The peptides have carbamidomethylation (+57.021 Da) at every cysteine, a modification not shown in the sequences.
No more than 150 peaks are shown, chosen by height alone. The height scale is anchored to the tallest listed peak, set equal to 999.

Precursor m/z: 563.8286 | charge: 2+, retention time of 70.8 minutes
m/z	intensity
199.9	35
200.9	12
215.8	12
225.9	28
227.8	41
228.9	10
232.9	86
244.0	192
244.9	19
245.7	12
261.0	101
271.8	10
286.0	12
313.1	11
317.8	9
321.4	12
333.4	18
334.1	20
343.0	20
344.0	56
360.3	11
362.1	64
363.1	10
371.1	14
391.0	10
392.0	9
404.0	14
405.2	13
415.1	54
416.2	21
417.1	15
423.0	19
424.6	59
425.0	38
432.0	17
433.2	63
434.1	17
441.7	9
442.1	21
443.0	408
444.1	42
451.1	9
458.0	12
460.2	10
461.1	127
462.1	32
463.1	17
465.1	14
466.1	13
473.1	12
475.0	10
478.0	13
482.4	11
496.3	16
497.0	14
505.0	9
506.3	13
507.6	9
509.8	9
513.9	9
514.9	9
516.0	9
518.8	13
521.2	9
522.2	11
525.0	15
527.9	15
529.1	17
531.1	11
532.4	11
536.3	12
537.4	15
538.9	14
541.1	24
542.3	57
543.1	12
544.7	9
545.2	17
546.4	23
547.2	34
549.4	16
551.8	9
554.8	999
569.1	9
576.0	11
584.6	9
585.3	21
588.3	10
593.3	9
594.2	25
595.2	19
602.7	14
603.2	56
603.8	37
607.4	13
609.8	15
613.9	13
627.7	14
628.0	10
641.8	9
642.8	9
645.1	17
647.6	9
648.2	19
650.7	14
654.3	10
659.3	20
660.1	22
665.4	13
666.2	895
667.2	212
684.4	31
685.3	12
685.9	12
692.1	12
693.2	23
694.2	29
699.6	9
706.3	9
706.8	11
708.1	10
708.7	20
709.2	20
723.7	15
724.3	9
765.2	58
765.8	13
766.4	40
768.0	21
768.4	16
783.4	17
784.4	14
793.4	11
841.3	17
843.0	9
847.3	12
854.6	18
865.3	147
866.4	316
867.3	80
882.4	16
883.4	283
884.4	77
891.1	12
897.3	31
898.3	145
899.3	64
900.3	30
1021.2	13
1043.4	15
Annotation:
* 244.0 = y2
* 666.2 = y6
* 866.4 = y8
* 261.0 = b2
* 362.1 = b3
* 461.1 = b4
* 883.4 = b8
* 225.9 = y2-H2O
* 344.0 = b3-H2O
* 443.0 = b4-H2O
* 865.3 = b8-H2O
* 232.9 = a2
* 334.1 = a3
* 433.2 = a4
* 554.8 = precursor-H2O^2+
* 363.1 = b3 M+1
* 462.1 = b4 M+1
* 667.2 = y6 M+1
* 867.3 = y8 M+1
* 884.4 = b8 M+1
Peptide call: LFTVPPLDPK (0.90)
PTMs: none
Chemical formula: C55H87N11O14
Precursor error: -0.7 ppm
Intensity explained: 64%
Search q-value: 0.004
Order not shown by the fragments: L1-F2, P5-D8, P9-K10

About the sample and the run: The sample is from Rhizobium cf. leguminosarum. Recorded for this sample: material: whole cell lysate; treatment: sulfoquinovose. Protease: trypsin. Fragment spectra were generated by CID and measured on LTQ Orbitrap Elite. Expect fragment mass errors of up to 0.5 m/z.